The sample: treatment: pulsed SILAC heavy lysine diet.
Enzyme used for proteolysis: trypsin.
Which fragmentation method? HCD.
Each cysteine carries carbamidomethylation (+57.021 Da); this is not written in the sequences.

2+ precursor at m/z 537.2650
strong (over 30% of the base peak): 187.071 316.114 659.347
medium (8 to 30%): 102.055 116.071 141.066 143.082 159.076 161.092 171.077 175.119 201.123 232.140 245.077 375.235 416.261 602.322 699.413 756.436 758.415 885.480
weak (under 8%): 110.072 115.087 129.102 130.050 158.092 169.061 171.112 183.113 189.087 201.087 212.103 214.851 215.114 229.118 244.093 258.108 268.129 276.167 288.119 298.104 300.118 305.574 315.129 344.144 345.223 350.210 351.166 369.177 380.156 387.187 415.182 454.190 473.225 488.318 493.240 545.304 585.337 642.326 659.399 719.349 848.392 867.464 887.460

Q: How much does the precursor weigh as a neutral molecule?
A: 1072.515 Da, the result of (m/z minus 1.00728) times 2.

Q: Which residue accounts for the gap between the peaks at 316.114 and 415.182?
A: A gap of 99.068 fits valine (V), residue mass 99.068.

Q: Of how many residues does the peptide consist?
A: It contains 11 residues.

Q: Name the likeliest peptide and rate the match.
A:
#1 ADEVGGEALGR (99%)

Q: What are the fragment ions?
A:
102.055: Imm-E
158.092: y1-NH3
159.076: a2
169.061: b2-H2O
171.112: LG internal
175.119: y1
187.071: b2
201.087: EA internal
201.123: EV-CO internal
215.114: y2-NH3
229.118: EV internal
232.140: y2
244.093: GGE internal
245.077: DE internal
258.108: GEA internal
288.119: a3
298.104: b3-H2O
315.129: GGEA internal
316.114: b3
344.144: DEV internal
345.223: y3
387.187: a4
415.182: b4
416.261: y4
454.190: b5-H2O
545.304: y5
602.322: y6
642.326: y7-NH3
659.347: y7
758.415: y8
887.460: y9

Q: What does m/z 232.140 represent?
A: The signal at m/z 232.140 is annotated y2: the last 2 residues (GR), charge 1+.

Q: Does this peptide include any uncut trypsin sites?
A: No missed sites.

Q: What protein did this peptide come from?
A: Beta-globin (Hbbt1, A8DUK2), residues 21 to 31; number of other genes with the same peptide: 1.